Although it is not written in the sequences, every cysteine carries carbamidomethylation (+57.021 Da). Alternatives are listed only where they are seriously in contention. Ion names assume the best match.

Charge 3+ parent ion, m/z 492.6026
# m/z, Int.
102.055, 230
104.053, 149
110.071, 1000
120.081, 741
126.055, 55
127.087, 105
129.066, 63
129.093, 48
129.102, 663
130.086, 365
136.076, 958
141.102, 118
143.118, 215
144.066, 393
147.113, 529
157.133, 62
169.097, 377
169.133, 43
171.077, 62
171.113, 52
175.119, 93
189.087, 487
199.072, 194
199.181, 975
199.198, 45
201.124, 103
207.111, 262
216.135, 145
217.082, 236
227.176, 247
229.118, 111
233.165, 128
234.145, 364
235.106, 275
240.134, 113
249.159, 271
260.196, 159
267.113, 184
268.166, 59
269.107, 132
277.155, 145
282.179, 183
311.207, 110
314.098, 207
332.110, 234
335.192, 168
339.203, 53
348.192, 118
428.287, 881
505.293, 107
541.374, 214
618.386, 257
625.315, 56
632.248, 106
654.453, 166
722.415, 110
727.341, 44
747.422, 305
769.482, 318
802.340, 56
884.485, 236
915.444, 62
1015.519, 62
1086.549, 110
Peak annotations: y1 +K 147.113, y2 +S 234.145, y3 +T 335.192, y5 +GL 505.293, y6 +L 618.386, y7 +E 747.422, y8 +H 884.485, y9 +M 1015.519, y10 +A 1086.549, y11 2+ +Y 625.315, b2 +IL 227.176, y1-H2O 129.102, y1-NH3 130.086, y2-H2O 216.135, a2 199.181, internal LYA 348.192, Imm-E 102.055, Imm-M 104.053, Imm-H 110.071, Imm-Y 136.076
ID: ILYAMHELGLTSK (prob. 99%)
Calculated monoisotopic mass: 1474.7854 Da; Intensity explained: 47%; Backbone bonds with an ion: 10 of 12; From protein: DNA gyrase subunit A (gyrA, P48370); Protein positions: 52-64; Species: Helicobacter pylori; Neutral mass: 1474.786 Da; Order not shown by the fragments: G9-L10

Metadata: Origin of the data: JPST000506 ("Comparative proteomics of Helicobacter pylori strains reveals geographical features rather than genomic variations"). Sample details: organism: Helicobacter pylori. Enzymatic digestion was performed using trypsin.